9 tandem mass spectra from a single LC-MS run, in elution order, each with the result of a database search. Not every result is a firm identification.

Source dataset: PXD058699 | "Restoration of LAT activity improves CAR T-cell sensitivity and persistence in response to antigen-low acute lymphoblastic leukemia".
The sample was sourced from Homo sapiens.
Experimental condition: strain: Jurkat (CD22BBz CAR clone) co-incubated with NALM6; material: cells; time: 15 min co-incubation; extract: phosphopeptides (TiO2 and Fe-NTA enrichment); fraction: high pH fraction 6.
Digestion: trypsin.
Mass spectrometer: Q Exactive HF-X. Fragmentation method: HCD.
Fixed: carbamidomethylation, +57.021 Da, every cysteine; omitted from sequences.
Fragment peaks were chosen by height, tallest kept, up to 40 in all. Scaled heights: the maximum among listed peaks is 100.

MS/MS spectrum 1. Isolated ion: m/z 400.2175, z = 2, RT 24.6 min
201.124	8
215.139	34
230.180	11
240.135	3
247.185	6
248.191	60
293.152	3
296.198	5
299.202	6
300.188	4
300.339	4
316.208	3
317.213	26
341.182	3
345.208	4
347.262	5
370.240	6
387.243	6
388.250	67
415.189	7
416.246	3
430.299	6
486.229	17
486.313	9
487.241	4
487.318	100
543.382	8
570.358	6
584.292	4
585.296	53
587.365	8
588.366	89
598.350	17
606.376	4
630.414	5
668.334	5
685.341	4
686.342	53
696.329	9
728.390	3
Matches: {"LTVAS[+79.9663]PK[+4.0251]": 0.99}
Precursor mass error: +1.8 ppm
Share of listed intensity explained: 79%
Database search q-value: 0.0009
Protein match: Ankyrin repeat domain-containing protein 17 (ANKRD17, O75179)
Residues: 1705-1711
Interpreted peaks: [(248.19, "y(2)"), (415.19, "y(3)"), (486.23, "y(4)"), (585.30, "y(5)"), (293.15, "y(5)++"), (686.34, "y(6)"), (215.14, "b(2)"), (230.18, "y(2)-H2O"), (317.21, "y(3)-H3PO4"), (388.25, "y(4)-H3PO4"), (487.32, "y(5)-H3PO4"), (588.37, "y(6)-H3PO4"), (668.33, "y(6)-H2O"), (296.20, "b(3)-H2O"), (201.12, "int. TV")]

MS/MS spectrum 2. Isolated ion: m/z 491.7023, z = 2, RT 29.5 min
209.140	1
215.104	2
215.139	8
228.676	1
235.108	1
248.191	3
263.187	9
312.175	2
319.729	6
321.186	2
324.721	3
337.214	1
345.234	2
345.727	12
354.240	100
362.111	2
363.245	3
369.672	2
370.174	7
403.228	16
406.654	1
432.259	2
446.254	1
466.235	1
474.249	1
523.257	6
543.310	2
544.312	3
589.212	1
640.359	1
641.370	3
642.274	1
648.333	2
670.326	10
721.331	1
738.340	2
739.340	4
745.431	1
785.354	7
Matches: {"VDFGS[+79.9663]SER[+6.0201]": 0.55, "VDFGSS[+79.9663]ER[+6.0201]": 0.35}
The fragments leave the site open.
Protein match: Rho GTPase-activating protein 27 (ARHGAP27, Q6ZUM4)
Residues: 628-635
Interpreted peaks, taking the likeliest candidate: [(215.10, "b(2)"), (466.24, "y(4)-H3PO4"), (523.26, "y(5)-H3PO4"), (670.33, "y(6)-H3PO4"), (785.35, "y(7)-H3PO4")]

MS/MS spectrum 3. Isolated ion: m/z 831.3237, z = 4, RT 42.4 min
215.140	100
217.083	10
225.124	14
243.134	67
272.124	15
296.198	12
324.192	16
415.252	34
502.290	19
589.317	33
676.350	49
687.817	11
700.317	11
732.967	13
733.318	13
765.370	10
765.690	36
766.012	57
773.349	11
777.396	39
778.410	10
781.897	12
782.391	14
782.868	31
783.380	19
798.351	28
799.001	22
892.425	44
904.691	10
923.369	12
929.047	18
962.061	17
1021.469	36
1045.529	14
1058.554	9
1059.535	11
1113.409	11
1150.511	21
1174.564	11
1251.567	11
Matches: {"ELVGDTGS[+79.9663]QEGDHEPS[+79.9663]GSETEEDTSSSPHR[+6.0201]": 0.25, "ELVGDTGS[+79.9663]QEGDHEPSGS[+79.9663]ETEEDTSSSPHR[+6.0201]": 0.20, "ELVGDTGSQEGDHEPS[+79.9663]GS[+79.9663]ETEEDTSSSPHR[+6.0201]": 0.15, "ELVGDT[+79.9663]GSQEGDHEPS[+79.9663]GSETEEDTSSSPHR[+6.0201]": 0.10}
The fragments leave the site open.
Interpreted peaks, taking the likeliest candidate: [(415.25, "y(3)"), (502.29, "y(4)"), (589.32, "y(5)"), (676.35, "y(6)"), (777.40, "y(7)"), (892.43, "y(8)"), (1021.47, "y(9)"), (1150.51, "y(10)"), (1251.57, "y(11)"), (243.13, "b(2)"), (225.12, "b(2)-H2O"), (324.19, "b(3)-H2O"), (215.14, "a(2)"), (217.08, "int. DT"), (272.12, "int. VGD")]

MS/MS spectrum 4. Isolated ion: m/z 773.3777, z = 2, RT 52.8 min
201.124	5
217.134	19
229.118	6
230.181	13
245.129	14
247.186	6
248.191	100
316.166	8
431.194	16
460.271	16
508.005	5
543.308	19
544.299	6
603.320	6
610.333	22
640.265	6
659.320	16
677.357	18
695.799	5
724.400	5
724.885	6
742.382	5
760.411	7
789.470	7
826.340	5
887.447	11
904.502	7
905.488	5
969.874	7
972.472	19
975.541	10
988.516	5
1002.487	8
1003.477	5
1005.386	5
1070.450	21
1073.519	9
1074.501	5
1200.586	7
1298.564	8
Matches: {"LDPFADGGK[+4.0251]T[+79.9663]PDPK[+4.0251]": 0.99}
Precursor mass error: +2.9 ppm
Share of listed intensity explained: 69%
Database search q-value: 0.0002
Protein match: Splicing factor 3B subunit 1 (SF3B1, O75533)
Residues: 133-146
Interpreted peaks: [(248.19, "y(2)"), (460.27, "y(4)"), (887.45, "y(8)"), (1002.49, "y(9)"), (1073.52, "y(10)"), (659.32, "y(12)++"), (229.12, "b(2)"), (1298.56, "b(12)"), (230.18, "y(2)-H2O"), (543.31, "y(5)-H3PO4"), (789.47, "y(8)-H3PO4"), (904.50, "y(9)-H3PO4"), (975.54, "y(10)-H3PO4"), (610.33, "y(12)-H3PO4++"), (988.52, "b(10)-H3PO4"), (1200.59, "b(12)-H3PO4"), (201.12, "a(2)"), (217.13, "int. PF-CO"), (245.13, "int. PF"), (316.17, "int. PFA"), (431.19, "int. DPFA")]

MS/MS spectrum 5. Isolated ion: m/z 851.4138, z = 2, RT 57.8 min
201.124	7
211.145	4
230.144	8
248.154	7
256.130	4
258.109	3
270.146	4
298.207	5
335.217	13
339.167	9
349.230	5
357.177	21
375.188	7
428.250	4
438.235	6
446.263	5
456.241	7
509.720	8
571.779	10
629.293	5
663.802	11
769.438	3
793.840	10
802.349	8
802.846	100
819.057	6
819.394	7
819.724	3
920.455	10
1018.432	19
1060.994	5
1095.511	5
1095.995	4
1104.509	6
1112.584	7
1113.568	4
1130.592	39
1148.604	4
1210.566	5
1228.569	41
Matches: {"VTSSVPLPSGSTSS[+79.9663]PGR[+6.0201]": 0.60, "VTSSVPLPSGSTS[+79.9663]SPGR[+6.0201]": 0.10, "VTSSVPLPSGS[+79.9663]TSSPGR[+6.0201]": 0.05, "VTSSVPLPS[+79.9663]GSTSSPGR[+6.0201]": 0.05}
The fragments leave the site open.
Protein match: Sorting nexin-17 (SNX17, Q15036)
Residues: 323-339
Interpreted peaks, taking the likeliest candidate: [(335.22, "y(3)"), (1018.43, "y(10)"), (509.72, "y(10)++"), (1228.57, "y(12)"), (201.12, "b(2)"), (375.19, "b(4)"), (920.46, "y(10)-H3PO4"), (1130.59, "y(12)-H3PO4"), (1210.57, "y(12)-H2O"), (270.15, "b(3)-H2O"), (357.18, "b(4)-H2O"), (456.24, "b(5)-H2O"), (211.15, "int. PL")]

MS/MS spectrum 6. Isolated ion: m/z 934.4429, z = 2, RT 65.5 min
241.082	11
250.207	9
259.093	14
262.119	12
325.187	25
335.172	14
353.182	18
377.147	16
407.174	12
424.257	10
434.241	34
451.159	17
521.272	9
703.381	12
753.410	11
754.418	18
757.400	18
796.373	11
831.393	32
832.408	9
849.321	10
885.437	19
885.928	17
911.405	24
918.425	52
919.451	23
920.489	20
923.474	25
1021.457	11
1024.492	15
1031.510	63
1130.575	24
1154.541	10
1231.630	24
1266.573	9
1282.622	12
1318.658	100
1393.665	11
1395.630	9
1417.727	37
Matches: {"SS[+79.9663]PVVSTVLSGSSGSSSTR[+6.0201]": 0.75, "S[+79.9663]SPVVSTVLSGSSGSSSTR[+6.0201]": 0.15}
The fragments leave the site open.
Protein match: Protein transport protein Sec24B (SEC24B, O95487)
Residues: 310-328
Interpreted peaks, taking the likeliest candidate: [(831.39, "y(9)"), (918.43, "y(10)"), (1031.51, "y(11)"), (1130.58, "y(12)"), (1231.63, "y(13)"), (1318.66, "y(14)"), (1417.73, "y(15)"), (451.16, "b(4)"), (353.18, "b(4)-H3PO4")]

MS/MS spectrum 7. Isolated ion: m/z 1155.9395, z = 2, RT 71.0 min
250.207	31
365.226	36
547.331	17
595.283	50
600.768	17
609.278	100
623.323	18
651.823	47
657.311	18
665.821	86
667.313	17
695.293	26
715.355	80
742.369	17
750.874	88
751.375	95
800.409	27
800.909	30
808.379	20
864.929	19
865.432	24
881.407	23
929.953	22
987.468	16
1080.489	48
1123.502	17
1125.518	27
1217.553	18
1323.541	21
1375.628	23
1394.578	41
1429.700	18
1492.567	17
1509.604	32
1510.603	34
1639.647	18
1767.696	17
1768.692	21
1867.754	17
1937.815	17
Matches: {"QDDS[+79.9663]PSGASYGQDYDLS[+79.9663]PSR[+6.0201]": 0.50, "QDDSPS[+79.9663]GASYGQDYDLS[+79.9663]PSR[+6.0201]": 0.05}
The fragments leave the site open.
Interpreted peaks, taking the likeliest candidate: [(365.23, "y(3)"), (547.33, "y(5)-H3PO4"), (1125.52, "y(10)-H3PO4"), (1375.63, "y(12)-H3PO4"), (1768.69, "y(16)-NH3")]

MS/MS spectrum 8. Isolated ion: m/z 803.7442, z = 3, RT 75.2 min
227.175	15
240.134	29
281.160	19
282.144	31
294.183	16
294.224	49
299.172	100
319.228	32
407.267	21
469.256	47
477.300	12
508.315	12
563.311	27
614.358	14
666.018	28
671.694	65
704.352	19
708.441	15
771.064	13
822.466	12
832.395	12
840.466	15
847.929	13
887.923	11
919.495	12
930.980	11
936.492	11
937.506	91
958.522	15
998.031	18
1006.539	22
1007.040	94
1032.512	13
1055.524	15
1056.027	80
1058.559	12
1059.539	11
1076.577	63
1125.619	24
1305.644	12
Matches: {"NALPPVLTTVNGQS[+79.9663]PPEHSAPAK[+4.0251]": 0.90}
Precursor mass error: +2.9 ppm
Share of listed intensity explained: 58%
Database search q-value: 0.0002
Protein match: La-related protein 1 (LARP1, Q6PKG0)
Residues: 130-152
Interpreted peaks: [(319.23, "y(3)"), (477.30, "y(5)"), (614.36, "y(6)"), (937.51, "y(9)"), (469.26, "y(9)++"), (1056.03, "y(20)++"), (704.35, "y(20)+++"), (299.17, "b(3)"), (919.50, "y(9)-H2O"), (1305.64, "y(13)-H3PO4"), (958.52, "y(19)-H3PO4++"), (1007.04, "y(20)-H3PO4++"), (281.16, "b(3)-H2O"), (282.14, "b(3)-NH3"), (240.13, "int. APA"), (294.18, "int. PPV"), (407.27, "int. LPPV"), (508.32, "int. PPVLT")]

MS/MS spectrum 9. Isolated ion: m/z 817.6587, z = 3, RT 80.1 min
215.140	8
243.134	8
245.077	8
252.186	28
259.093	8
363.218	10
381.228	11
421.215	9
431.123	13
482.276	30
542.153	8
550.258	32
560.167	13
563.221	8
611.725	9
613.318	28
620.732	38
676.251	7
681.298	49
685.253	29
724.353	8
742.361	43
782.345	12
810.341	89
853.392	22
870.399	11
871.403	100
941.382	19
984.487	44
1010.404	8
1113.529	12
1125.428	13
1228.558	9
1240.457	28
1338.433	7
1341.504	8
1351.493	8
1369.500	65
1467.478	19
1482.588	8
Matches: {"R[+6.0201]EEEMEMS[+79.9663]DDEIEEMTETK[+4.0251]": 0.99}
Precursor mass error: +3.5 ppm
Share of listed intensity explained: 91%
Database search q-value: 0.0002
Protein match: Ecto-NOX disulfide-thiol exchanger 2 (ENOX2, Q16206)
Residues: 382-400
Interpreted peaks: [(252.19, "y(2)"), (381.23, "y(3)"), (482.28, "y(4)"), (613.32, "y(5)"), (742.36, "y(6)"), (871.40, "y(7)"), (984.49, "y(8)"), (1113.53, "y(9)"), (1228.56, "y(10)"), (421.22, "b(3)"), (550.26, "b(4)"), (681.30, "b(5)"), (810.34, "b(6)"), (941.38, "b(7)"), (1338.43, "b(10)"), (1467.48, "b(11)"), (363.22, "y(3)-H2O"), (724.35, "y(6)-H2O"), (853.39, "y(7)-H2O"), (1010.40, "b(8)-H3PO4"), (1125.43, "b(9)-H3PO4"), (563.22, "b(9)-H3PO4++"), (1240.46, "b(10)-H3PO4"), (620.73, "b(10)-H3PO4++"), (1369.50, "b(11)-H3PO4"), (685.25, "b(11)-H3PO4++"), (1482.59, "b(12)-H3PO4"), (782.35, "a(6)"), (215.14, "int. EI-CO"), (243.13, "int. EI"), (245.08, "int. DE"), (259.09, "int. EE")]